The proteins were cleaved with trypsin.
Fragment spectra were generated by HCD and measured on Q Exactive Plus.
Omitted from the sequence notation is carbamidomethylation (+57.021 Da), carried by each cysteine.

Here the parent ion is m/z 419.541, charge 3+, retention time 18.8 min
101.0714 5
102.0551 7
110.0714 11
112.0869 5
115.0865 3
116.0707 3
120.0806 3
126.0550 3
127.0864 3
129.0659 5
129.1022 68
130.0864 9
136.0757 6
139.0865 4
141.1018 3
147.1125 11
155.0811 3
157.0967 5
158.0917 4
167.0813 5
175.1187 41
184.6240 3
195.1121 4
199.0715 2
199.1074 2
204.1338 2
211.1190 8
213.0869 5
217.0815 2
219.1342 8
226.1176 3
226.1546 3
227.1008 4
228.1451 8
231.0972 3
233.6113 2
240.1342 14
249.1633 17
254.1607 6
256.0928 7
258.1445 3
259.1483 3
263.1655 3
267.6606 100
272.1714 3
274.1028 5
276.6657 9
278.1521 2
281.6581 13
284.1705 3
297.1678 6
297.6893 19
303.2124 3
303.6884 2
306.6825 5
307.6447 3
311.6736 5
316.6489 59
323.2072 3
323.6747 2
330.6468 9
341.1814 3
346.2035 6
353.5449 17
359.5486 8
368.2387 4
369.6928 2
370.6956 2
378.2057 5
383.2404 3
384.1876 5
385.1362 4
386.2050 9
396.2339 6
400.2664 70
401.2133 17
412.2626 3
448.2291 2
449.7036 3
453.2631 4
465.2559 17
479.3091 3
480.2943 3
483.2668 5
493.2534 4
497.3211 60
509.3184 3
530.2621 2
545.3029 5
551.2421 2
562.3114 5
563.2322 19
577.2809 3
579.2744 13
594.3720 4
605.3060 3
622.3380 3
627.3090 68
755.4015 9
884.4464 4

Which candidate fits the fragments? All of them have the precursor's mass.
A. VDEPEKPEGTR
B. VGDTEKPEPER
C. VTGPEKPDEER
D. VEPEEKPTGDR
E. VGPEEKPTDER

Choice B (VGDTEKPEPER). Matched ions (b and y): 2 for A, 9 for B, 3 for C, 2 for D and 3 for E.

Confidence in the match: 99%
What each peak is: 102.0551: E immonium, 112.0869: R-NH3 immonium, 129.1022: a2, 139.0865: b2-H2O, 157.0967: b2, 158.0917: y1-NH3, 175.1187: y1, 256.0928: int(GDT-H2O), 274.1028: int(GDT), 369.6928: y6-NH3^2, 378.2057: y6^2, 384.1876: y3-NH3, 401.2133: y3, 493.2534: y8^2, 579.2744: y10^2, 627.3090: y5, 755.4015: y6, 884.4464: y7